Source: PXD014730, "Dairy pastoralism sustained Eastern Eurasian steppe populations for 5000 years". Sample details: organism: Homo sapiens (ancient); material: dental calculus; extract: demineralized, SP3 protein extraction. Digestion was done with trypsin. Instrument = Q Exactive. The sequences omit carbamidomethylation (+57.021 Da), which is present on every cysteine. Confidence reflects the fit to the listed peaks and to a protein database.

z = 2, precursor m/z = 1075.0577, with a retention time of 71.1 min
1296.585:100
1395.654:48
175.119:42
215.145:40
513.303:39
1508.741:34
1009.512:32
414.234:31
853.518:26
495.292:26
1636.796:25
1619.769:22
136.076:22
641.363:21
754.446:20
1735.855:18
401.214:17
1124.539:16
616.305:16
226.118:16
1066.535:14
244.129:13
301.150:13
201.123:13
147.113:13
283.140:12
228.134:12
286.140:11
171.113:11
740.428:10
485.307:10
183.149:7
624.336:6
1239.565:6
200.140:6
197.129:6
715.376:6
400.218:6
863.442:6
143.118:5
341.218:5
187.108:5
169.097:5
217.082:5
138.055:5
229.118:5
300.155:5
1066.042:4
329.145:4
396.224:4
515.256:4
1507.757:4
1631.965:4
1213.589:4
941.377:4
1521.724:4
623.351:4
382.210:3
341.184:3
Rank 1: IGDKVQLVGDDFFVTNPER
How sure: 0.75
Alternatives: IGDKVQIVGDDFFVTNPER, probability 0.15
The sequence fits with Ile and with Leu.
Fragment annotation (first sequence): 175.119 is y1 | 401.214 is y3 | 515.256 is y4 | 616.305 is y5 | 715.376 is y6 | 1009.512 is y8 | 1124.539 is y9 | 1239.565 is y10 | 1296.585 is y11 | 1395.654 is y12 | 1508.741 is y13 | 1636.796 is y14 | 1735.855 is y15 | 171.113 is b2 | 286.140 is b3 | 414.234 is b4 | 513.303 is b5 | 641.363 is b6 | 754.446 is b7 | 853.518 is b8 | 1619.769 is y14-NH3 | 396.224 is b4-H2O | 495.292 is b5-H2O | 623.351 is b6-H2O | 624.336 is b6-NH3 | 143.118 is a2 | 485.307 is a5 | 1066.042 is precursor-H2O++ | 1066.535 is precursor-NH3++ | 200.140 is VQ-CO internal | 201.123 is VT internal | 228.134 is VQ internal | 244.129 is DK internal | 301.150 is GDK internal | 341.218 is VQL internal | 400.218 is GDKV internal